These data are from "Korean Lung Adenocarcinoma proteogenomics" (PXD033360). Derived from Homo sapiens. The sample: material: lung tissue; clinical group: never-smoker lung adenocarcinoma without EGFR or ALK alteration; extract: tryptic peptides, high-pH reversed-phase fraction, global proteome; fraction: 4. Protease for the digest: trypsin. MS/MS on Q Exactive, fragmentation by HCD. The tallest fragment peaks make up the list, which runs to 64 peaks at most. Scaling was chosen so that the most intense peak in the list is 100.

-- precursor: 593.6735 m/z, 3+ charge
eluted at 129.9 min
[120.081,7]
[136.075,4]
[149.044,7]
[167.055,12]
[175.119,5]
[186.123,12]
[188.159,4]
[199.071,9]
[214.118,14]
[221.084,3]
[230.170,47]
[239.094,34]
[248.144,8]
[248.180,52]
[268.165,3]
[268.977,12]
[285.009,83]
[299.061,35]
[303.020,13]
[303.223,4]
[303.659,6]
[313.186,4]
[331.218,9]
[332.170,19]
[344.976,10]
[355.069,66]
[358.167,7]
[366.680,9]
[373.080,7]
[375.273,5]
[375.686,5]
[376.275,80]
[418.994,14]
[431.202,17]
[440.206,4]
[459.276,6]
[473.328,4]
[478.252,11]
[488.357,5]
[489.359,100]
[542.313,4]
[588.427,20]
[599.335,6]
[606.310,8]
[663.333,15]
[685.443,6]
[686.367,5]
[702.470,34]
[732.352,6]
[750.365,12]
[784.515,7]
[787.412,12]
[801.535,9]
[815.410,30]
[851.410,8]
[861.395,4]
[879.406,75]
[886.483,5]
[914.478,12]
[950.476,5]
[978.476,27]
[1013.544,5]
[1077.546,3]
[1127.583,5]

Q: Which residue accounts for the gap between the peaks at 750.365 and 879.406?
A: Gap of 129.041 observed, consistent with residue mass 129.043 for glutamate (E).

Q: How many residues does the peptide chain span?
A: Residues: 12.

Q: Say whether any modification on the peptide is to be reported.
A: Yes, it bears a TMT 6/10/11-plex tag on the N-terminus, oxidation on M2 and a TMT 6/10/11-plex tag on K12.

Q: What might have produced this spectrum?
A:
1. (tmt)-TM(ox)QGSEVVNVLK(tmt) (99%)

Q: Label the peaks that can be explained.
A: cleaved tag at 230.170; a1 at 303.223; int. VVN at 313.186; b1 at 331.218; y1 at 376.275; b2 at 478.252; y2 at 489.359; b3-CH4SO at 542.313; y3 at 588.427; b4-CH4SO at 599.335; b3 at 606.310; b4 at 663.333; y4-NH3 at 685.443; b5-CH4SO at 686.367; y4 at 702.470; b5-H2O at 732.352; b5 at 750.365; y5-NH3 at 784.515; y5 at 801.535; b6-CH4SO at 815.410; a6 at 851.410; b6-H2O at 861.395; b6 at 879.406; b7-CH4SO at 914.478; a7 at 950.476; b7 at 978.476; b8-CH4SO at 1013.544; b8 at 1077.546; b9-CH4SO at 1127.583

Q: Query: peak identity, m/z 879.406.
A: The ion b6 gives the peak at m/z 879.406; it corresponds to the first 6 residues (TMQGSE), charge 1+.